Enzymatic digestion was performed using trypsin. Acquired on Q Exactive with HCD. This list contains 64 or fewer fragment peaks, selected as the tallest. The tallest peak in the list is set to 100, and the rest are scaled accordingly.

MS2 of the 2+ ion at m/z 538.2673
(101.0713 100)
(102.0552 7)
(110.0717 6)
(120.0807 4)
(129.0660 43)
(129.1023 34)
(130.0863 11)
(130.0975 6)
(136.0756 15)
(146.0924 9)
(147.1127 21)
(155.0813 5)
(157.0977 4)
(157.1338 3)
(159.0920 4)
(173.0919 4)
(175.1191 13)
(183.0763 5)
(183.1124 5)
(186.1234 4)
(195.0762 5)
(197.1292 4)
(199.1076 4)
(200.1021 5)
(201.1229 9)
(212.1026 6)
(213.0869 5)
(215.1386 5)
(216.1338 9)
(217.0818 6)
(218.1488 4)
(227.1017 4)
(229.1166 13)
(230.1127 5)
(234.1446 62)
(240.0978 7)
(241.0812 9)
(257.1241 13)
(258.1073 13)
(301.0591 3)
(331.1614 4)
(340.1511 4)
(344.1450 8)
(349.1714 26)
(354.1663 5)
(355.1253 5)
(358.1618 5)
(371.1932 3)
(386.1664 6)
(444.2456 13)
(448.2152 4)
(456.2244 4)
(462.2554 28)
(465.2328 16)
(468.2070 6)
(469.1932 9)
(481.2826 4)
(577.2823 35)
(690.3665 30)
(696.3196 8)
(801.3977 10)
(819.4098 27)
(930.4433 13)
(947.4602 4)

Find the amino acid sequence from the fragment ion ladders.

The 2+ precursor at m/z 538.2673 corresponds to a neutral mass of 1074.520 Da.

Stepping through the y ions from the C-terminus, beginning from water plus a proton (19.018):
y1 147.1127: +128.0949 = K
y2 234.1446: +87.0319 = S
y3 349.1714: +115.0268 = D
y4 462.2554: +113.0840 = L/I
y5 577.2823: +115.0269 = D
y6 690.3665: +113.0842 = L/I
y7 819.4098: +129.0433 = E
y8 947.4602: +128.0504 = Q
From the end of the y ladder to the whole peptide (MH+): 128.07 = a gap consistent with Q, or A + G

b-ion ladder, read starting at the N-terminus, from a single proton (1.007):
b? 129.0660: +128.0587 = a gap consistent with Q, or A + G
b? 257.1241: +128.0581 = Q
b? 386.1664: +129.0423 = E

These singly charged ions give only part of the sequence: [128.0587 Da]QELDLDSK. L stands for leucine or isoleucine, which have the same mass.

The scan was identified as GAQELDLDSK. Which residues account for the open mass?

GA weighs 128.059, for the gap of 128.0587.
The peptide's calculated mass is 1074.519 Da.

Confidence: firm
Fragment annotation: 101.0713 a2, 234.1446 y2, 129.0660 b2, 577.2823 y5, 129.1023 y1-18, 690.3665 y6, 462.2554 y4, 819.4098 y7, 349.1714 y3, 147.1127 y1, 465.2328 y8-18(2+), 229.1166 internal-LD, 930.4433 y8-17, 258.1073 internal-QE, 444.2456 y4-18, 257.1241 b3, 130.0863 y1-17, 801.3977 y7-18, 201.1229 internal-LD-28, 216.1338 y2-18, 344.1450 internal-DLD, 240.0978 b3-17, 102.0552 imm(E), 386.1664 b4, 230.1127 internal-QE-28, 200.1021 internal-AQ, 358.1618 internal-ELD, 340.1511 internal-ELD-18, 947.4602 y8, 331.1614 y3-18, 371.1932 internal-QEL